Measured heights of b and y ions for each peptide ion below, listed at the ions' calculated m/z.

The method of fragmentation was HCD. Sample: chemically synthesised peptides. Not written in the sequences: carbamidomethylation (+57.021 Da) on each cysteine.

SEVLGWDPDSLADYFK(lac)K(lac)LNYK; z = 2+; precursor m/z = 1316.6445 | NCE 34
147.113 203 y1
217.082 999 b2
310.176 181 y2
316.150 800 b3
424.219 329 y3
537.303 241 y4
737.419 226 y5
937.535 158 y6
1362.694 146 y9

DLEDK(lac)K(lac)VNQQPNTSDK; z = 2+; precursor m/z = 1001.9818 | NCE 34
147.113 75 y1
229.118 155 b2
262.140 51 y2
349.172 99 y3
358.161 63 b3
450.219 114 y4
473.188 52 b4
564.262 47 y5
661.315 999 y6
673.304 137 b5
789.374 80 y7
873.420 163 b6
917.432 86 y8
972.488 61 b7
1031.475 479 y9
1130.544 344 y10
1214.590 48 b9
1330.660 205 y11

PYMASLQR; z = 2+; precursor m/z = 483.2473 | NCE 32
175.119 606 y1
252.150 6 y4^2+
261.123 591 b2
303.178 42 y2
392.164 89 b3
416.262 46 y3
434.721 6 y7^2+
463.201 28 b4
503.294 168 y4
550.233 13 b5
574.331 496 y5
705.371 999 y6
791.376 3 b7
868.435 576 y7

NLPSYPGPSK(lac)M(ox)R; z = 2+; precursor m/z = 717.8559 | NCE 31
175.119 999 y1
228.134 432 b2
322.154 270 y2
325.187 106 b3
382.192 83 y6^2+
412.219 130 b4
430.718 422 y7^2+
512.250 280 y8^2+
575.282 54 b5
604.292 174 y10^2+
706.355 100 y5
763.377 243 y6
860.429 885 y7
1023.493 86 y8
1110.525 112 y9
1207.578 259 y10

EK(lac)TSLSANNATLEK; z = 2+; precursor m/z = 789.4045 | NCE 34
147.113 424 y1
276.155 160 y2
330.166 544 b2
389.239 243 y3
431.214 370 b3
490.287 235 y4
860.447 415 y8
947.479 999 y9
1060.563 245 y10
1147.595 483 y11
1248.643 480 y12

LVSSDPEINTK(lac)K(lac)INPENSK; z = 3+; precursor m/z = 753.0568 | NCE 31
147.113 999 y1
213.160 633 b2
234.145 140 y2
239.119 9 y4^2+
287.645 63 y5^2+
300.192 108 b3
348.188 127 y3
501.267 34 y8^2+
502.251 511 b5
574.283 978 y5
599.304 46 b6
688.326 760 y6
728.346 162 b7
801.410 364 y7
841.430 128 b8
842.444 104 b14^2+
955.473 84 b9
955.491 84 b16^2+
1001.526 634 y8
1056.521 69 b10
1201.642 121 y9
1256.637 4 b11
1302.690 88 y10
1416.733 105 y11
1529.817 6 y12
1658.859 29 y13
1755.912 9 y14

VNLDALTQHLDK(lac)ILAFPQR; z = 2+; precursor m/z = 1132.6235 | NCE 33
175.119 423 y1
214.119 607 b2
327.203 77 b3
400.230 907 y3
442.230 214 b4
513.267 202 b5
547.299 541 y4
618.336 502 y5
626.351 116 b6
705.399 279 y11^2+
710.875 41 b12^2+
727.398 49 b7
731.420 547 y6
819.952 96 y13^2+
844.504 289 y7
855.457 65 b8
912.012 79 y15^2+
992.516 156 b9
1044.620 740 y8
1083.089 50 y18^2+
1105.600 68 b10
1159.647 893 y9
1220.627 124 b11
1272.731 708 y10
1409.790 999 y11
1420.743 135 b12
1533.827 99 b13
1537.849 307 y12
1638.896 485 y13
1717.948 56 b15
1751.980 152 y14
1823.017 75 y15

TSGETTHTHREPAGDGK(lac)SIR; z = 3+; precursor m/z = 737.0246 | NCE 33
632.373 454 y5
697.860 391 y12^2+
748.384 633 y13^2+
816.914 311 y14^2+
867.438 485 y15^2+
917.961 501 y16^2+
972.511 381 y9
1010.993 999 y18^2+

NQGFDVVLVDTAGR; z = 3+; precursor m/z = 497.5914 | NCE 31
175.119 268 y1
202.616 12 y4^2+
232.140 78 y2
243.109 204 b2
300.130 47 b3
303.178 78 y3
309.664 5 y6^2+
404.225 333 y4
447.199 33 b4
519.252 769 y5
562.226 97 b5
618.321 999 y6
661.294 169 b6
731.405 553 y7
760.362 170 b7
873.446 40 b8

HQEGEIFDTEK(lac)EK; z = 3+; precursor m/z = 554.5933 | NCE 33
147.113 186 y1
198.087 8 b3^2+
226.598 11 b4^2+
266.125 255 b2
276.155 98 y2
291.119 10 b5^2+
353.685 20 y5^2+
395.167 86 b3
452.189 91 b4
476.271 304 y3
484.732 19 y7^2+
581.231 999 b5
605.314 172 y4
694.315 639 b6
706.362 420 y5
821.389 656 y6
841.384 32 b7
956.411 51 b8
968.457 296 y7

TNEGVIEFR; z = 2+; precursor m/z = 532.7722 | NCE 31
175.119 828 y1
216.098 233 b2
282.661 62 y4^2+
322.187 334 y2
451.230 175 y3
482.248 93 y8^2+
564.314 765 y4
663.382 120 y5
720.404 999 y6
849.446 163 y7
890.425 8 b8

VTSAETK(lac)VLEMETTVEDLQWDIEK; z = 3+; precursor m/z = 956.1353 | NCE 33
147.113 429 y1
201.123 607 b2
276.155 211 y2
389.239 380 y3
504.266 718 y4
690.346 703 y5
789.399 437 b7
818.404 208 y6
888.467 382 b8
931.488 306 y7
1001.551 193 b9
1046.515 700 y8
1130.594 384 b10
1175.558 999 y9
1274.626 476 y10
1375.674 466 y11
1476.722 328 y12

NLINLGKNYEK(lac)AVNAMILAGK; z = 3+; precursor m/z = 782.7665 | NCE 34
147.113 999 y1
228.134 217 b2
341.218 91 b3
625.367 133 b6
680.367 53 b11^2+
753.462 50 b7
867.505 190 b8
946.519 50 y17^2+
1030.568 338 b9
1060.083 74 y19^2+
1159.611 250 b10
1359.727 170 b11
1430.764 114 b12